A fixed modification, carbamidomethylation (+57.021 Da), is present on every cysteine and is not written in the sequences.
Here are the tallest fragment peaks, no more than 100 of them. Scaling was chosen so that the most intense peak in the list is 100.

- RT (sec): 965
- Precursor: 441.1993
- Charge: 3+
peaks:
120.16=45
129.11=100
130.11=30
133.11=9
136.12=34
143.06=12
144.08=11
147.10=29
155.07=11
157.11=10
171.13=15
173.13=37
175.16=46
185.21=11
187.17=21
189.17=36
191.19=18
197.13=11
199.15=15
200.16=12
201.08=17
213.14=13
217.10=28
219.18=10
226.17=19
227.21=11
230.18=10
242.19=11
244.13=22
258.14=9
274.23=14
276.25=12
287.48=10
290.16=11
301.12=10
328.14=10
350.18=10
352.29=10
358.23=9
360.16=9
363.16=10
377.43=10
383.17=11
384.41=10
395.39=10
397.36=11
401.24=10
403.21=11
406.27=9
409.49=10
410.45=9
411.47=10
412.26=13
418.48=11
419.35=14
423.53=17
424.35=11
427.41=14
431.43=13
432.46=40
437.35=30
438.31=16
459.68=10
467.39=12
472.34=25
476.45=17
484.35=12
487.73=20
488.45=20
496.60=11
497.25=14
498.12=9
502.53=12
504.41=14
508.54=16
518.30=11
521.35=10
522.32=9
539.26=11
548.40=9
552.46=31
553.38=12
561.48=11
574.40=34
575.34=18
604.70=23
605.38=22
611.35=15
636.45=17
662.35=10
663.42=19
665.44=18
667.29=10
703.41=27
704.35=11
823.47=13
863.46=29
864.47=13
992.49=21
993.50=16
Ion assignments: Y immonium at 136.12; a2 at 173.13; y1 at 175.16; y2 at 274.23; y5^2+ at 352.29; y3-H2O at 419.35; y6^2+ at 432.46; y3 at 437.35; y8-H2O^2+ at 552.46; y8^2+ at 561.48; y4 at 574.40; y5 at 703.41; y5 iso1 at 704.35; y6 at 863.46; y6 iso1 at 864.47; y7 at 992.49; y7 iso1 at 993.50
Assignment: LSEECEHYVR (confidence 99%)
Molecular formula: C55H84N16O20S; Monoisotopic mass: 1320.5769 Da; Cleavages seen: 8 of 9; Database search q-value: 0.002; Protein: Golgi apparatus protein 1 (A0A913YS66); Location: 976-985; Protein's organism: Exaiptasia diaphana; Order taken from the database: L1-S2

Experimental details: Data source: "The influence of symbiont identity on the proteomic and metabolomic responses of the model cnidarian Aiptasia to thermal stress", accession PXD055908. The sample was sourced from Exaiptasia diaphana. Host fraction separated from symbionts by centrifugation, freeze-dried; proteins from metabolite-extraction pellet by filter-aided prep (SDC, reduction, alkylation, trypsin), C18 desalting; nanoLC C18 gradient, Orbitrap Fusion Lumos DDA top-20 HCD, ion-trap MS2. Conditions of this sample: material: host tissue fraction (symbionts removed). The sample was digested using trypsin. Acquisition details: instrument Orbitrap Fusion Lumos, fragmentation HCD. Fragment m/z values are accurate only to about 0.5.